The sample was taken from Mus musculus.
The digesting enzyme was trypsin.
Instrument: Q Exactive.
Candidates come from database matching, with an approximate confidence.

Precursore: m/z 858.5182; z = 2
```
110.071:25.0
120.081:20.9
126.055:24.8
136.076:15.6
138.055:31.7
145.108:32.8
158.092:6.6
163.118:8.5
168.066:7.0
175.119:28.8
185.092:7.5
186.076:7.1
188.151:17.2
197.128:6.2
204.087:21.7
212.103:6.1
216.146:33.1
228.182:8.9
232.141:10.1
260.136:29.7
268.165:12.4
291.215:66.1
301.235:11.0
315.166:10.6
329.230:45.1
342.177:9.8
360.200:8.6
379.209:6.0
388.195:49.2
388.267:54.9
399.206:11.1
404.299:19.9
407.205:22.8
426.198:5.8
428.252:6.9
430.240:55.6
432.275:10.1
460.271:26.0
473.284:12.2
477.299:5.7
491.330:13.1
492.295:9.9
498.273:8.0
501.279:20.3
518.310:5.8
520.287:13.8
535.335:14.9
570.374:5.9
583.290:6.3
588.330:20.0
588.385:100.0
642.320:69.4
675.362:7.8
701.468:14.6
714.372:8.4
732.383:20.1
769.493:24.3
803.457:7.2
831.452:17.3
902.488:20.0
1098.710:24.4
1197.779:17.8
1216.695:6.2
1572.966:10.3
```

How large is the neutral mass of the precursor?
(m/z − 1.00728) × 2 = 1715.022 Da.

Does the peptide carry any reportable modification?
Yes, modified as follows: an iTRAQ 4-plex tag on the N-terminus and an iTRAQ 4-plex tag on K14.

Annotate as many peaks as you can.
145.108,whole tag
188.151,a1
216.146,b1
291.215,y1
301.235,a2
315.166,int. SGVA
329.230,b2
404.299,y2
432.275,a3
460.271,b3
491.330,y3
570.374,y4-H2O
588.330,b4
588.385,y4
675.362,b5
701.468,y5
714.372,b6-H2O
732.383,b6
803.457,a7
831.452,b7
902.488,b8

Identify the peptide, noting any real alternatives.
[iTRAQ4plex]-AIMQSGVAIIPSLK[iTRAQ4plex]
Confidence in the match: almost certain, 99%
Competing matches: none found

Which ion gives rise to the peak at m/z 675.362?
The peak at m/z 675.362 is the ion b5, which here means the first 5 residues (AIMQS), charge 1+.

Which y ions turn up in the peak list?
y1, y2, y3, y4 and y5.